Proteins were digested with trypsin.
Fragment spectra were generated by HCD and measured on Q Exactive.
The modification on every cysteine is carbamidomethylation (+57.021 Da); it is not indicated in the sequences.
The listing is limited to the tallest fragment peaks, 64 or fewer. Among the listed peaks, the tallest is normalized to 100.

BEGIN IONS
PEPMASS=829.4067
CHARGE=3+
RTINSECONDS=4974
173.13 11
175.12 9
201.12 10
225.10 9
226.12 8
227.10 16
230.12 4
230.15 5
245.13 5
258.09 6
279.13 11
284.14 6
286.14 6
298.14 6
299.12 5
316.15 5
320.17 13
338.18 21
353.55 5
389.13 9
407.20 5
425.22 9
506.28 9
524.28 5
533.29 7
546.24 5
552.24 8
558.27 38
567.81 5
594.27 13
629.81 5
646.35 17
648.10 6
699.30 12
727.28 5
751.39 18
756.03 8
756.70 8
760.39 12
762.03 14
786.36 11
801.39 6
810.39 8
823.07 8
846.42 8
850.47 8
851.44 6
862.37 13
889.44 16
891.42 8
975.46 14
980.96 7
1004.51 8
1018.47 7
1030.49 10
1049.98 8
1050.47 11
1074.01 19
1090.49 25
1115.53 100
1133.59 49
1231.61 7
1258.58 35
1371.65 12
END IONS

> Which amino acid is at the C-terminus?
R, that is, arginine.

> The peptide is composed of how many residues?
A total of 22 residues.

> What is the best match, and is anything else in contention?
DEGHLFYIDPAIPEENPSLSSR
Conf.: 99%

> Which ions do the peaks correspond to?
173.13 (internal SL-CO), 175.12 (y1), 201.12 (internal SL), 227.10 (internal PE), 245.13 (y2-NH3), 552.24 (b5), 558.27 (y10 2+), 594.27 (b10 2+), 646.35 (y6), 699.30 (b6), 760.39 (y7), 862.37 (b7), 889.44 (y8), 975.46 (b8), 1018.47 (y9), 1090.49 (b9), 1115.53 (y10), 1258.58 (b11), 1371.65 (b12)

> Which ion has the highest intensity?
Peak at m/z 1115.53, assigned y10: the last 10 residues (PEENPSLSSR), charge 1+.

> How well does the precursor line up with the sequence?
The calculated m/z is 829.3993, so the error is +8.9 ppm.